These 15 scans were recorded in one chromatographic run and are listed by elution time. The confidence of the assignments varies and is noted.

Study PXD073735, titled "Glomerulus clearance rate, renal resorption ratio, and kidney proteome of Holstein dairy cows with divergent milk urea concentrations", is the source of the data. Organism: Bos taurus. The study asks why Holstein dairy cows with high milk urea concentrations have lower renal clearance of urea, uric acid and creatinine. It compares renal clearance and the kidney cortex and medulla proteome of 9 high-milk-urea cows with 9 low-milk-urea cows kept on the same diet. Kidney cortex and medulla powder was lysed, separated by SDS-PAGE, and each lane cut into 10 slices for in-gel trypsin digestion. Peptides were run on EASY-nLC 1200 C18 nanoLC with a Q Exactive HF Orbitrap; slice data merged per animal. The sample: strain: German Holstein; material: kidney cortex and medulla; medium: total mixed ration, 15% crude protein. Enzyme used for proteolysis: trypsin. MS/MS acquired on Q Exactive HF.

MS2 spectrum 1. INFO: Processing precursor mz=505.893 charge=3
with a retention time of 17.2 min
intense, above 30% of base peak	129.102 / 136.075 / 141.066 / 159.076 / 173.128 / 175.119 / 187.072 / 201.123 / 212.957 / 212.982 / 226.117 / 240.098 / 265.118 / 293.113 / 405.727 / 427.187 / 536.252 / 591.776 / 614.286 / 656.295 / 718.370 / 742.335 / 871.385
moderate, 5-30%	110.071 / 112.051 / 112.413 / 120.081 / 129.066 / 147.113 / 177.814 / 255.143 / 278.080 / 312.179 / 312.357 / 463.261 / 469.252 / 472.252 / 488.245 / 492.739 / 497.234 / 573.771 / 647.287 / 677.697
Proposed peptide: GEEQSLEQC(+71.04)QHR with an M+1 precursor (0.99)
Modifications: propionamide on C9
Share of listed intensity explained: 33%
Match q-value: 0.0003
Protein's organism: Bos taurus
Order not fixed by the main ion series: G1-E2, E3-Q4, E7-Q8, C9-Q10
Interpreted peaks: 187.072 (b_2), 159.076 (a_2), 175.119 (y_1), 536.252 (y_8^2+), 591.776 (y_9-NH3^2+), 614.286 (y_4), 871.385 (y_6), 656.295 (y_10-NH3^2+), 427.187 (y_6-H2O^2+), 312.179 (y_2), 492.739 (y_7^2+), 110.071 (imm H)

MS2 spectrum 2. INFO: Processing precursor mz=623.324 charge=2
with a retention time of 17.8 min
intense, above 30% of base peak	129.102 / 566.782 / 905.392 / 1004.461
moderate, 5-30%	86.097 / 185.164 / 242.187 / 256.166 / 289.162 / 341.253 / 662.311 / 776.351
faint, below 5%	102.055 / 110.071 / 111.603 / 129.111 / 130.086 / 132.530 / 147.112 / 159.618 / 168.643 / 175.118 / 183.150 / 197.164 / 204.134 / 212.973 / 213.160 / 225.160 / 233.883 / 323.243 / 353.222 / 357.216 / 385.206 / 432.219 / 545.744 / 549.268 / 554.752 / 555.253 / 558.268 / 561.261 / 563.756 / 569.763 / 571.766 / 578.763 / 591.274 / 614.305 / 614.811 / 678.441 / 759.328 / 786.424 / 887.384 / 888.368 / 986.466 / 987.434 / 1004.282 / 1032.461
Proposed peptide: IKVENTEE(+14.02)NR (0.85) / IKVENTE(+14.02)ENR (0.05)
Localization is not certain.
Modifications: methylation on E8
Share of listed intensity explained: 56%
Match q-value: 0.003
Protein's organism: Bos taurus
Order not fixed by the main ion series: none
Interpreted peaks, taking the likeliest candidate: 1004.461 (y_8), 566.782 (y_9^2+), 905.392 (y_7), 242.187 (b_2), 776.351 (y_6), 86.097 (imm L/I), 341.253 (b_3), 662.311 (y_5), 289.162 (y_2), 561.261 (y_4), 614.811 (parent-NH3^2+), 558.268 (y_9-NH3^2+), 175.118 (y_1), 887.384 (y_7-H2O), 987.434 (y_8-NH3), 888.368 (y_7-NH3), 323.243 (b_3-H2O), 225.160 (b_2-NH3), 759.328 (y_6-NH3), 102.055 (imm E), 432.219 (y_3), 129.111 (imm R)

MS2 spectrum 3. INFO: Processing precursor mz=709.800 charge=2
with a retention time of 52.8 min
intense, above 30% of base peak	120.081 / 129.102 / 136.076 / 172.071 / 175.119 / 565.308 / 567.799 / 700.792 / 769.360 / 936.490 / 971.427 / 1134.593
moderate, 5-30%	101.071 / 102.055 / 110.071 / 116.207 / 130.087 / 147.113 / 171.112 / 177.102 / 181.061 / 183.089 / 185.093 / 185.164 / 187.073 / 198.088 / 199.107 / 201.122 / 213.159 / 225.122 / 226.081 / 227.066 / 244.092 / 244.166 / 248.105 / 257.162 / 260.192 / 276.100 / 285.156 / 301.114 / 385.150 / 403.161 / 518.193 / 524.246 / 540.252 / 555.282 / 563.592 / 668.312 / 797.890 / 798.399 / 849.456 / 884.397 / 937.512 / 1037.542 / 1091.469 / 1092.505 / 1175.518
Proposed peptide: QDGFSDTGAYW(+15.99)R (0.75)
Interpreted peaks: 120.081 (imm F), 700.792 (parent-H2O^2+), 175.119 (y_1), 971.427 (y_8), 769.360 (y_6), 136.076 (imm Y), 668.312 (y_5), 1175.518 (y_10), 101.071 (a_1), 244.092 (b_2), 227.066 (b_2-NH3), 226.081 (b_2-H2O), 884.397 (y_7), 540.252 (y_3), 518.193 (b_5-NH3), 301.114 (b_3)

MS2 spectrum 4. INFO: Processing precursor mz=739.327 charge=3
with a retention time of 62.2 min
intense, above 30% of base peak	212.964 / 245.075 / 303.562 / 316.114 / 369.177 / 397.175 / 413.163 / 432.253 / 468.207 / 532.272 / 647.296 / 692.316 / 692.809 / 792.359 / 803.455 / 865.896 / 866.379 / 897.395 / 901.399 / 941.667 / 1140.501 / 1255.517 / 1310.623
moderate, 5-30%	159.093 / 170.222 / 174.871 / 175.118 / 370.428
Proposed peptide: EDAVAFAEKN(+0.98)GWSYDVEER (0.99)
Modifications: deamidation on N10
Share of listed intensity explained: 60%
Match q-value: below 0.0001
Protein's organism: Bos taurus
Order not fixed by the main ion series: E1-D2, A7-E8, G11-W12, S13-Y14, V16-E18
Interpreted peaks: 1255.517 (y_10), 316.114 (b_3), 901.399 (y_15^2+), 647.296 (y_5), 865.896 (y_14^2+), 397.175 (b_4-H2O), 897.395 (y_7), 532.272 (y_4), 692.316 (y_11^2+), 245.075 (b_2), 792.359 (y_13^2+), 1140.501 (y_9), 468.207 (b_5-H2O), 175.118 (y_1), 159.093 (imm W)

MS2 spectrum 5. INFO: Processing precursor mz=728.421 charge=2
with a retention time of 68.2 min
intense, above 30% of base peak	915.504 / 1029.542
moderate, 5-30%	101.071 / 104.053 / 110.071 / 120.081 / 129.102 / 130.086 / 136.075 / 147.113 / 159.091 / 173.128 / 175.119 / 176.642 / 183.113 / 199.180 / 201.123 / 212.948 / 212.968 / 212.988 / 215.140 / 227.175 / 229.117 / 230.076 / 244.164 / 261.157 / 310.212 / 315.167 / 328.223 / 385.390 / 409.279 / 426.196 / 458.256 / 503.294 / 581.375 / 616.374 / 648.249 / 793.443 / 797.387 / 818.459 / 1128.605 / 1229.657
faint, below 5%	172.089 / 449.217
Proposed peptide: LLTVNPW(+15.99)LTQVR (0.70)
Interpreted peaks: 915.504 (y_7), 1029.542 (y_8), 227.175 (b_2), 199.180 (a_2), 310.212 (b_3-H2O), 175.119 (y_1), 201.123 (int(TV)), 328.223 (b_3), 1128.605 (y_9), 1229.657 (y_10), 458.256 (y_7^2+), 173.128 (int(TV-CO)), 315.167 (int(TVN)), 101.071 (imm Q), 159.091 (imm W), 215.140 (int(LT)), 183.113 (int(TV-H2O)), 503.294 (y_4), 818.459 (y_6), 409.279 (b_4-H2O), 616.374 (y_5)

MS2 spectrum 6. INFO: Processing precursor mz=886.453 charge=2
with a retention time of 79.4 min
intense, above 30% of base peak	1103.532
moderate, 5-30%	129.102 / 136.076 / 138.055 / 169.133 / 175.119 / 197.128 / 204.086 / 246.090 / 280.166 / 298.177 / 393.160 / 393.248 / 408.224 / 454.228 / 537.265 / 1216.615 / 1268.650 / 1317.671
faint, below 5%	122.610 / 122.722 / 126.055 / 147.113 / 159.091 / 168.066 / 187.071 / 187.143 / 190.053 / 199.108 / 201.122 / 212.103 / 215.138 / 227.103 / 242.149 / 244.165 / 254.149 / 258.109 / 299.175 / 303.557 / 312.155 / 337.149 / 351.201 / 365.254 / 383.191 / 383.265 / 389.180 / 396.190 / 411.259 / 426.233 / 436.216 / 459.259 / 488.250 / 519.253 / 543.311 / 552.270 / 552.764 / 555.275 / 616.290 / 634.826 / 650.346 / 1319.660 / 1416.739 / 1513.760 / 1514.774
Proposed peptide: EGAPVTIPYQVYFMR with an M+1 precursor (0.99)
Modifications: none
Share of listed intensity explained: 66%
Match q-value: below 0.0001
Protein's organism: Bos taurus
Order not fixed by the main ion series: E1-G2, P8-V11, Y12-M14
Interpreted peaks: 1103.532 (y_8), 280.166 (int(PVT-H2O)), 298.177 (int(PVT)), 169.133 (int(PV-CO)), 1317.671 (y_10), 197.128 (int(PV)), 1216.615 (y_9), 136.076 (imm Y), 537.265 (b_6-H2O), 454.228 (b_5), 175.119 (y_1), 187.071 (b_2), 1416.739 (y_11), 215.138 (int(TI)), 258.109 (b_3), 650.346 (b_7-H2O), 616.290 (y_4), 426.233 (a_5), 555.275 (b_6), 436.216 (b_5-H2O), 201.122 (int(VT)), 411.259 (int(PVTI)), 389.180 (int(PYQ)), 187.143 (int(TI-CO)), 337.149 (b_4-H2O), 552.270 (y_8^2+), 488.250 (int(PYQV))

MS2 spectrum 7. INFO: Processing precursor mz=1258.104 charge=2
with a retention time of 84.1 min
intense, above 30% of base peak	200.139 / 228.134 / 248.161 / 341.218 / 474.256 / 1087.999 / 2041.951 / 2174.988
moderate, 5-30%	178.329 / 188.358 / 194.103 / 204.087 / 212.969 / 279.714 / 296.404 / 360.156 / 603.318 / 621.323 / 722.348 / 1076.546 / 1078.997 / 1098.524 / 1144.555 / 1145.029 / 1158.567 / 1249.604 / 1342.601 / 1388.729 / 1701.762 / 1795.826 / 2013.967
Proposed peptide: NIIPFDQMTIEDLNEVFPETK, carrying a sodium ion in place of a proton (+21.982 Da) at an undetermined site (0.40)
Interpreted peaks: 228.134 (b_2), 474.256 (y_4), 1087.999 (y_18^2+), 2174.988 (y_18), 200.139 (a_2), 341.218 (b_3), 248.161 (y_2), 2041.951 (b_17), 621.323 (y_5), 2013.967 (a_17), 1078.997 (y_18-H2O^2+), 1249.604 (parent-NH3^2+), 1342.601 (y_11), 1795.826 (b_15), 603.318 (y_5-H2O), 360.156 (int(PFD))

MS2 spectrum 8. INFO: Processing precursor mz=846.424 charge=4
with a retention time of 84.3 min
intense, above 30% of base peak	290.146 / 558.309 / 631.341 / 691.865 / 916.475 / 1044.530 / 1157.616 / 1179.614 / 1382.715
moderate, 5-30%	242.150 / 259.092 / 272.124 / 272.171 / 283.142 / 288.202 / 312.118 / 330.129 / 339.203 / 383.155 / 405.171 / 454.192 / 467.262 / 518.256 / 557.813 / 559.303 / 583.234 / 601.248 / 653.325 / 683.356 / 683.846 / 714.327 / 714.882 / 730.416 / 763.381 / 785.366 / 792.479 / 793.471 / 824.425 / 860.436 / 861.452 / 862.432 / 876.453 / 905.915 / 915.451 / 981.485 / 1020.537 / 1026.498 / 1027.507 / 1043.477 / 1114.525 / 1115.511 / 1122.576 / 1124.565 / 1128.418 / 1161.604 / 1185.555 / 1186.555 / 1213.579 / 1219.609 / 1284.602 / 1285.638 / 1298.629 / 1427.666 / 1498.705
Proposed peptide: EEAAAELAGDLYNHITEAVPQLQGEVLLDDR with an M+3 precursor (0.85) / EEAAAELAGDLYN(+0.98)HITEAVPQLQGEVLLDDR with an M+2 precursor (0.05)
A deamidated peptide is hard to tell from a heavier isotope of the unmodified one.
Modifications: none
Share of listed intensity explained: 55%
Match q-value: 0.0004
Protein's organism: Bos taurus
Order not fixed by the main ion series: A4-E6, G9-V19, P20-Q21, G24-E25, D30-R31
Interpreted peaks, taking the likeliest candidate: 916.475 (y_8), 691.865 (y_12^2+), 290.146 (y_2), 1044.530 (y_9), 1157.616 (y_10), 631.341 (y_5), 1382.715 (y_12), 312.118 (b_3-H2O), 730.416 (y_6), 339.203 (int(PQL)), 383.155 (b_4-H2O), 467.262 (int(PQLQ)), 518.256 (y_4), 259.092 (b_2), 330.129 (b_3), 683.356 (y_12-NH3^2+), 454.192 (b_5-H2O), 601.248 (b_6), 405.171 (y_3), 583.234 (b_6-H2O), 1027.507 (y_9-NH3), 714.327 (b_7), 242.150 (int(QL)), 272.124 (int(EAA)), 905.915 (b_17-NH3^2+), 785.366 (b_8), 653.325 (int(PQLQGE))

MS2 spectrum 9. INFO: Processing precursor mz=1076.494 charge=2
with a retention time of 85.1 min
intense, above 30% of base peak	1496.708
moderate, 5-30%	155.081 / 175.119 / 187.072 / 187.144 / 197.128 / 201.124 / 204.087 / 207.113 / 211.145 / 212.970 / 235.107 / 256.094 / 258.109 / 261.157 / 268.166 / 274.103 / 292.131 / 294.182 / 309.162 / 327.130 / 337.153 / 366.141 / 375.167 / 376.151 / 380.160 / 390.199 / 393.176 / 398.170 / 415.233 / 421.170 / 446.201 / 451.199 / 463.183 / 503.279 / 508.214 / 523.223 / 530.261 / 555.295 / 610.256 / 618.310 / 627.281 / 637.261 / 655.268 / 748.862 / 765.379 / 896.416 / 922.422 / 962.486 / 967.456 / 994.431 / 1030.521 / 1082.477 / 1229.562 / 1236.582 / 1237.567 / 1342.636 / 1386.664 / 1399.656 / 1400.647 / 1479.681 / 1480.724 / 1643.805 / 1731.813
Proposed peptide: YAGESFPGIFDAMFDIENK with an M+1 precursor (0.99)
Modifications: none
Share of listed intensity explained: 64%
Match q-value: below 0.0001
Protein's organism: Bos taurus
Order not fixed by the main ion series: Y1-A2, N18-K19
Interpreted peaks: 1496.708 (y_13), 1229.562 (y_10), 235.107 (b_2), 261.157 (y_2), 292.131 (b_3), 967.456 (y_8), 765.379 (y_6), 1082.477 (y_9), 503.279 (y_4), 748.862 (y_13^2+), 618.310 (y_5), 1400.647 (y_12 13C), 207.113 (a_2), 187.072 (int(GE)), 896.416 (y_7), 421.170 (b_4), 268.166 (int(PGI)), 258.109 (int(AGE)), 393.176 (a_4), 637.261 (b_6-H2O), 155.081 (int(PG)), 274.103 (int(GES)), 390.199 (y_3), 1237.567 (b_12-H2O), 1479.681 (y_13-NH3), 530.261 (int(PGIFD)), 256.094 (int(GES-H2O)), 415.233 (int(FPGI)), 1342.636 (y_11), 627.281 (a_6), 655.268 (b_6), 1399.656 (y_12), 1643.805 (y_14), 922.422 (b_9)

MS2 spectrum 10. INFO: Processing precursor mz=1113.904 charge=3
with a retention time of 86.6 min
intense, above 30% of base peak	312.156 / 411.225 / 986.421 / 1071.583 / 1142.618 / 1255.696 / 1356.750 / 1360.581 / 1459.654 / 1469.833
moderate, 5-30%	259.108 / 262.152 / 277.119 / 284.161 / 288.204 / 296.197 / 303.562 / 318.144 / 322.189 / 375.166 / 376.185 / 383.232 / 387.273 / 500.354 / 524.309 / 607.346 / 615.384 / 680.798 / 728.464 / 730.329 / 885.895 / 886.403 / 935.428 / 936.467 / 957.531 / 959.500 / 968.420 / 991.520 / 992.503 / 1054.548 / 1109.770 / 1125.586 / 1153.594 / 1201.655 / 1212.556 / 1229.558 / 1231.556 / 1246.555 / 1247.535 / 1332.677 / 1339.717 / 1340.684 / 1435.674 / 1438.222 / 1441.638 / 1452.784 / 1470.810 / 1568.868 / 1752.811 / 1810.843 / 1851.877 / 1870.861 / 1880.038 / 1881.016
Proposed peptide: ATMESHLDTPYNVPDVVITIANNDIDLVIR with an M+1 precursor (0.99)
Modifications: none
Share of listed intensity explained: 71%
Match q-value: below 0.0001
Protein's organism: Bos taurus
Order not fixed by the main ion series: A1-T9, P10-Y11, P14-V16, N23-D24, I29-R30
Interpreted peaks: 1142.618 (y_10), 1459.654 (b_13), 1071.583 (y_9), 1356.750 (y_12), 312.156 (int(VPD)), 411.225 (int(VPDV)), 986.421 (b_9), 1255.696 (y_11), 1469.833 (y_13), 1360.581 (b_12), 288.204 (y_2), 730.329 (b_13^2+), 500.354 (y_4), 1880.038 (y_17), 957.531 (y_8), 375.166 (int(PYN)), 615.384 (y_5), 728.464 (y_6), 1125.586 (y_10-NH3), 886.403 (b_16^2+ 13C), 1246.555 (b_11), 968.420 (b_9-H2O), 1851.877 (b_17-H2O), 387.273 (y_3), 1441.638 (b_13-H2O), 935.428 (b_17^2+), 524.309 (int(PDVVI)), 1752.811 (b_16-H2O), 680.798 (b_12^2+), 885.895 (b_16^2+), 1452.784 (y_13-NH3), 1054.548 (y_9-NH3), 1339.717 (y_12-NH3)

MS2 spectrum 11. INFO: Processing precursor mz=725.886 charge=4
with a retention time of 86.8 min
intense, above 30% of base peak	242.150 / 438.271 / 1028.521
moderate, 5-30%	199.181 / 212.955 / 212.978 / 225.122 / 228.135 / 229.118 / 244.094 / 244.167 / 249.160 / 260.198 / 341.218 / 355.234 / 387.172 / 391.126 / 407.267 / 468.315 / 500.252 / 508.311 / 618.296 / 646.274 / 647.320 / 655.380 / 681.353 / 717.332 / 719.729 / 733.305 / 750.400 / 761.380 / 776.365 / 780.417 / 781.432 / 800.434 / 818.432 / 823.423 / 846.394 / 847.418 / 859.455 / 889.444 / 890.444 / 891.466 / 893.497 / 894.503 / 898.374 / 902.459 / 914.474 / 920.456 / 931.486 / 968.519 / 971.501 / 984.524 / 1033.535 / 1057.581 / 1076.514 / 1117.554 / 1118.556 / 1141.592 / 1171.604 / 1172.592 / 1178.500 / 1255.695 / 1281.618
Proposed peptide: IQLISNMLDKVNEM(+15.99)IIGGGMAFTFLK with an M+1 precursor (0.95)
Modifications: oxidation on M14
Share of listed intensity explained: 40%
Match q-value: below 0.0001
Protein's organism: Bos taurus
Order not fixed by the main ion series: I1-Q2, S5-M7, L8-V11, N12-M14, G19-A21, L25-K26
Interpreted peaks: 1028.521 (y_10), 242.150 (b_2), 355.234 (b_3), 971.501 (y_9), 341.218 (int(IIGG)), 1141.592 (y_11), 225.122 (b_2-NH3), 800.434 (b_7), 655.380 (y_5), 1255.695 (b_11), 260.198 (y_2), 823.423 (b_14^2+), 984.524 (b_18-H2O^2+), 914.474 (y_8), 407.267 (y_3), 508.311 (y_4), 468.315 (b_4), 391.126 (int(NEM(+15.99))), 228.135 (int(IGG))

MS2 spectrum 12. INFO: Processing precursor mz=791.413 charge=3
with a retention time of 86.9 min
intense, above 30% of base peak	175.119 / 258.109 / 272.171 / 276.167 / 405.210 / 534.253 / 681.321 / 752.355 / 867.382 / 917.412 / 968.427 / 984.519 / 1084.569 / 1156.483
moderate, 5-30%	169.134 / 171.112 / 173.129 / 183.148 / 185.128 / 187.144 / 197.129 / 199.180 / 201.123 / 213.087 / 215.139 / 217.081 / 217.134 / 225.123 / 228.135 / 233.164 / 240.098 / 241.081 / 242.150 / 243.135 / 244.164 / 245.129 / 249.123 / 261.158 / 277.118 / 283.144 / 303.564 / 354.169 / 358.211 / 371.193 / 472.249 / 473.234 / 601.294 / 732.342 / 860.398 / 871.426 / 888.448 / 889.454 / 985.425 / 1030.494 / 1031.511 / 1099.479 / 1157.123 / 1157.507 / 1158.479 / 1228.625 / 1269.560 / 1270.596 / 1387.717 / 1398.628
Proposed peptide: VGAGNLPDFLPFLLGQMEAEPR with an M+1 precursor (0.99)
Modifications: none
Share of listed intensity explained: 26%
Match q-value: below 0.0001
Protein's organism: Bos taurus
Order not fixed by the main ion series: V1-A3, G4-F9, P11-F12, A19-E20
Interpreted peaks: 917.412 (y_8), 272.171 (y_2), 984.519 (b_10), 175.119 (y_1), 1030.494 (y_9), 732.342 (y_6), 871.426 (b_9), 601.294 (y_5), 472.249 (y_4), 1228.625 (b_12), 228.135 (b_3), 358.211 (int(FLP)), 860.398 (y_7), 1387.717 (y_12)

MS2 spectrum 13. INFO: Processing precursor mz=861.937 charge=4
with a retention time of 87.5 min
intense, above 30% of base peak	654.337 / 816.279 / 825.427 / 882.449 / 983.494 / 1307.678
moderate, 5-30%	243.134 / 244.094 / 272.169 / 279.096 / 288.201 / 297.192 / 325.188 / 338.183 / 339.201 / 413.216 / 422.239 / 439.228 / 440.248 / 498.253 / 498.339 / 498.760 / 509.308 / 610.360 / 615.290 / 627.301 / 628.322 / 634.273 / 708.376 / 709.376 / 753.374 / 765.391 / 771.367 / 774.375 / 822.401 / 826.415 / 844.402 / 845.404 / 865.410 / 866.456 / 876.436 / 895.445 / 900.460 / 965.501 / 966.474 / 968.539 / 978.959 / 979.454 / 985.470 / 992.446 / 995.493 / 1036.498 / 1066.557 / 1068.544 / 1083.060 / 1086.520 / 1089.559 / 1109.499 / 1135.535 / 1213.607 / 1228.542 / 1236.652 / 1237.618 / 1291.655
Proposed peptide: GIPQLTPSELEAFLYDFSQPGGLTGPLNYYR with an M+1 precursor (0.90)
Modifications: none
Share of listed intensity explained: 47%
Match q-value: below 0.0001
Protein's organism: Bos taurus
Order not fixed by the main ion series: G1-L5, P7-A12, F13-Q19, P20-L23, P26-L27, N28-Y29, Y30-R31
Interpreted peaks: 1307.678 (y_12), 882.449 (y_7), 983.494 (y_8), 654.337 (y_12^2+), 825.427 (y_6), 413.216 (y_6^2+), 1236.652 (b_12), 753.374 (y_14-NH3^2+), 627.301 (int(PSELEA)), 826.415 (y_15-H2O^2+), 440.248 (int(PQLT)), 509.308 (b_5), 966.474 (y_8-NH3), 615.290 (y_4), 610.360 (b_6), 325.188 (int(PLN)), 243.134 (int(EL)), 338.183 (y_2), 339.201 (int(IPQ)), 279.096 (int(YD))

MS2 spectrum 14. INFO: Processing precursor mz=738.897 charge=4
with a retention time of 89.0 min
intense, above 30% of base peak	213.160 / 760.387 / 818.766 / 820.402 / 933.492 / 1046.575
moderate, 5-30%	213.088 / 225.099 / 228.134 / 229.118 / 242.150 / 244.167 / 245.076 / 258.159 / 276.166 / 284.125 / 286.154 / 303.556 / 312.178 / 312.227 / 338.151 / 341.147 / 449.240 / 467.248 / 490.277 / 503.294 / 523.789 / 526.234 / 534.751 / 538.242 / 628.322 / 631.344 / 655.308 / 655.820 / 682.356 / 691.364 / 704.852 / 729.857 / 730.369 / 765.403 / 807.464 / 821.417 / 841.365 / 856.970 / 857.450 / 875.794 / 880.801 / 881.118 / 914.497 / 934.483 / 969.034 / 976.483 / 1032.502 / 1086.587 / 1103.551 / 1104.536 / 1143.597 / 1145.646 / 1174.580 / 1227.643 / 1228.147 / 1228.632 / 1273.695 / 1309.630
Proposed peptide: VLVWPADFSHWINLQVILEELHHR with an M+1 precursor (0.99)
Modifications: none
Share of listed intensity explained: 43%
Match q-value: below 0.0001
Protein's organism: Bos taurus
Order not fixed by the main ion series: V1-L2, P5-A6, D7-S9, H10-W11, I12-L14, E20-L21, H23-R24
Interpreted peaks: 213.160 (b_2), 933.492 (y_7), 818.766 (y_20^3+), 820.402 (y_6), 1046.575 (y_8), 1228.147 (y_20^2+ 13C), 1145.646 (y_9), 312.227 (b_3), 449.240 (y_3), 691.364 (y_5), 312.178 (y_2), 880.801 (b_22^3+), 1143.597 (y_18^2+), 1227.643 (y_20^2+), 969.034 (y_15^2+), 523.789 (y_8^2+), 807.464 (y_13^2+), 1273.695 (y_10), 467.248 (y_7^2+), 284.125 (int(PAD))

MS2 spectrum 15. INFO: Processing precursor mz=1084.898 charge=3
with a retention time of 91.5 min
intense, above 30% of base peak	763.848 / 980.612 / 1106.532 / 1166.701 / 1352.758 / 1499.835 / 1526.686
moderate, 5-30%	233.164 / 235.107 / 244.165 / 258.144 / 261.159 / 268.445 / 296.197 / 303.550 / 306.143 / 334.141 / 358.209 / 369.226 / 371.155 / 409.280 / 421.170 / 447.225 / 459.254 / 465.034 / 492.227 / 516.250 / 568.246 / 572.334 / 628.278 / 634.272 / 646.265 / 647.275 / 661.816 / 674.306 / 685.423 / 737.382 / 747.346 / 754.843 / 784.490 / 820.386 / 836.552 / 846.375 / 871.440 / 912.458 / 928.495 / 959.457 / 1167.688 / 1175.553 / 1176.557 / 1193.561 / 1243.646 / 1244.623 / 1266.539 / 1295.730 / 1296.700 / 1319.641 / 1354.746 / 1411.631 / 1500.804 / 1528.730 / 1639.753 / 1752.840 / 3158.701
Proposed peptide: IFAFDHDLFSFADLIFGEWPVVLITNPK with an M+1 precursor (0.99)
Modifications: none
Share of listed intensity explained: 71%
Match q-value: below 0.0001
Protein's organism: Bos taurus
Order not fixed by the main ion series: I1-F2, A3-D7, F11-D13, P20-V21, P27-K28
Interpreted peaks: 980.612 (y_9), 763.848 (b_13^2+), 1352.758 (y_12), 1526.686 (b_13), 1106.532 (b_9), 1499.835 (y_13), 1166.701 (y_10), 334.141 (int(AFD)), 459.254 (y_4), 1639.753 (b_14), 572.334 (y_5), 1193.561 (b_10), 421.170 (int(SFAD)), 846.375 (b_7), 233.164 (a_2), 1176.557 (b_10-H2O 13C), 1752.840 (b_15), 261.159 (b_2), 1175.553 (b_10-H2O), 409.280 (int(PVVL)), 959.457 (b_8), 244.165 (y_2), 784.490 (y_7), 685.423 (y_6), 447.225 (int(FADL)), 754.843 (b_13-H2O^2+), 820.386 (b_14^2+), 1295.730 (y_11), 358.209 (y_3), 235.107 (int(FS)), 306.143 (int(SFA)), 661.816 (b_11-H2O^2+), 296.197 (int(PVV))